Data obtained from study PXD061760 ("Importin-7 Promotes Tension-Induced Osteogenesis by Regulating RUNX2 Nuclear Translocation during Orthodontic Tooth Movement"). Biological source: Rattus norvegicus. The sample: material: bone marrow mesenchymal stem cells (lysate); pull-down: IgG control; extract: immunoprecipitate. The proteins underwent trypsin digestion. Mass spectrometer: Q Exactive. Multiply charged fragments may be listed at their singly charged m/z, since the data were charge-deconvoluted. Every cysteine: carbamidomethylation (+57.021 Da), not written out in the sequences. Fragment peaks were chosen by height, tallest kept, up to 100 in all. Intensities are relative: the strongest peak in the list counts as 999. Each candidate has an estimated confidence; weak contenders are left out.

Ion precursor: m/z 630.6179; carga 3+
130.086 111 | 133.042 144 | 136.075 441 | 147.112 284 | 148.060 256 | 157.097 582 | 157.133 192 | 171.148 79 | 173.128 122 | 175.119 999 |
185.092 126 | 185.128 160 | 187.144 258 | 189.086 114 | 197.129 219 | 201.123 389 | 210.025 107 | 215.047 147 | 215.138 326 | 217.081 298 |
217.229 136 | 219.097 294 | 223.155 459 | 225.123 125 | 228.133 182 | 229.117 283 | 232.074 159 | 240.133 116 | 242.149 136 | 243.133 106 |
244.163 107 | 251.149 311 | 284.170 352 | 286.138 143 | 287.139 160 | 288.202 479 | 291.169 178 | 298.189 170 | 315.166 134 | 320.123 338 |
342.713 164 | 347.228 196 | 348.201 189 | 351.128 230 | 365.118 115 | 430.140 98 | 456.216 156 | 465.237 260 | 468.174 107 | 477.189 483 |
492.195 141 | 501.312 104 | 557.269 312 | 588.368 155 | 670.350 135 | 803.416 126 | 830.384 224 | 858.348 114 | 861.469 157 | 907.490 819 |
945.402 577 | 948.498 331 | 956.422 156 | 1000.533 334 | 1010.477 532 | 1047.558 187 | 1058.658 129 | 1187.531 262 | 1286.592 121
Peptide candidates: {"GVACSEVEIDCLTGDHK": "very strong, 99%"}
Mods: only the fixed ones
Elemental formula: C76H124N22O30S2
Cleavages seen: 11 of 16
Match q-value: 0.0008
Source protein: Xanthine dehydrogenase/oxidase (Xdh, P22985)
Protein's organism: Rattus norvegicus
Observed mass: 1888.832 Da
Termini: one end was not made by the enzyme
Order taken from the database: G1-V2, C4-E6, E8-I9, G14-D15
Fragment assignments: 130.086 = y1-NH3, 133.042 = imm(C(cam)), 147.112 = y1, 157.097 = b2, 228.133 = b3, 284.170 = y2, 456.216 = y4, 557.269 = y5, 670.350 = y6, 830.384 = y7, 945.402 = y8, 1187.531 = y10, 1286.592 = y11